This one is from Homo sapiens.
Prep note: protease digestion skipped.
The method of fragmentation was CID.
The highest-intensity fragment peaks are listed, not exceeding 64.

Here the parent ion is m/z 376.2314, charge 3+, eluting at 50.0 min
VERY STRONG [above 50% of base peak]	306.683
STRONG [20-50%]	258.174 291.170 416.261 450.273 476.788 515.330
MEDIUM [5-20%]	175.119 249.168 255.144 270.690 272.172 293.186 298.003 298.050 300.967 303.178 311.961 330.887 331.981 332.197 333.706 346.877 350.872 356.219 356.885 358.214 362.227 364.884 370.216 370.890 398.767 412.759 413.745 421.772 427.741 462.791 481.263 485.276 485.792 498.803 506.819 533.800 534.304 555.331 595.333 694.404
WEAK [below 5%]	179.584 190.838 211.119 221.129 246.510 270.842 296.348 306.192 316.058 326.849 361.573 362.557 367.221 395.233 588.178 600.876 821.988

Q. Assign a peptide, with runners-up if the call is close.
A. ARLRDVLQR 99%

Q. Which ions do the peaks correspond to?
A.
| m/z | ion |
|---|---|
| 175.12 | y1 |
| 211.12 | b2-17 |
| 249.17 | b4^2+ |
| 303.18 | y2 |
| 306.68 | b5^2+ |
| 356.22 | b6^2+ |
| 412.76 | b7^2+ |
| 416.26 | y3 |
| 450.27 | y7^2+ |
| 476.79 | b8^2+ |
| 515.33 | y4 |
| 595.33 | b5-17 |
| 694.40 | b6-17 |

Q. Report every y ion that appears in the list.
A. y1, y2, y3, y4 and y7.

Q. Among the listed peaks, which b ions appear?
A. b4, b5, b6, b7 and b8.

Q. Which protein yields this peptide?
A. Zinc finger CCCH-type antiviral protein 1-like (ZC3HAV1L, Q96H79), residues 35 to 43.